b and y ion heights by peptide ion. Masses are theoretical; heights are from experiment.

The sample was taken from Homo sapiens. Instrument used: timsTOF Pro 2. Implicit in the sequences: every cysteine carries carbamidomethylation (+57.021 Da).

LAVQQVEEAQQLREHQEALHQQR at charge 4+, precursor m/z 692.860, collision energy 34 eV
284.197 35 <b(3)> / 284.651 100 <y(4)^2> / 412.255 43 <b(4)>
431.236 42 <y(3)> / 505.262 100 <y(8)^2> / 568.295 73 <y(4)>
573.792 44 <y(9)^2> / 639.382 24 <b(6)> / 681.379 42 <y(5)>
752.416 68 <y(6)> / 768.425 26 <b(7)> / 836.935 7 <y(13)^2>
880.458 70 <b(15)^2> / 881.459 47 <y(7)> / 900.964 52 <y(14)^2>
936.483 50 <y(15)^2> / 1001.004 50 <y(16)^2> / 1009.517 31 <y(8)>
1065.525 36 <y(17)^2> / 1115.060 52 <y(18)^2> / 1146.576 38 <y(9)>
1179.089 66 <y(19)^2>

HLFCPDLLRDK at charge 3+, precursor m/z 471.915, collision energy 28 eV
251.150 90 <b(2)> / 380.222 45 <y(6)^2> / 398.219 43 <b(3)>
418.241 73 <y(3)> / 428.748 53 <y(7)^2> / 508.763 87 <y(8)^2>
531.325 90 <y(4)> / 558.249 100 <b(4)> / 576.803 51 <b(9)^2>
582.298 69 <y(9)^2> / 644.409 75 <y(5)> / 759.436 38 <y(6)>
770.329 70 <b(6)> / 856.489 61 <y(7)> / 883.413 61 <b(7)>
1016.519 15 <y(8)>

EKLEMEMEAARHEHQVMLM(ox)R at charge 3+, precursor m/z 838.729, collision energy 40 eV
258.145 57 <b(2)> / 371.229 49 <b(3)> / 500.271 68 <b(4)>
631.312 67 <b(5)> / 760.355 79 <b(6)> / 792.861 100 <b(13)^2>
812.396 20 <y(13)^2> / 877.916 50 <y(14)^2> / 942.437 70 <y(15)^2>
1007.958 72 <y(16)^2> / 1072.479 51 <y(17)^2> / 1129.021 50 <y(18)^2>
1318.613 40 <b(11)>

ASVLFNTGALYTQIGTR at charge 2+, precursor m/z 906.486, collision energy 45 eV
258.145 69 <b(3)> / 333.188 44 <y(3)> / 371.229 53 <b(4)>
446.272 45 <y(4)> / 518.297 36 <b(5)> / 574.331 45 <y(5)>
632.340 47 <b(6)> / 675.378 100 <y(6)> / 733.388 44 <b(7)>
838.442 35 <y(7)> / 861.446 13 <b(9)> / 951.526 51 <y(8)>
974.531 36 <b(10)> / 1022.563 31 <y(9)> / 1079.584 80 <y(10)>
1137.594 20 <b(11)> / 1180.632 52 <y(11)> / 1294.675 14 <y(12)>
1441.743 26 <y(13)>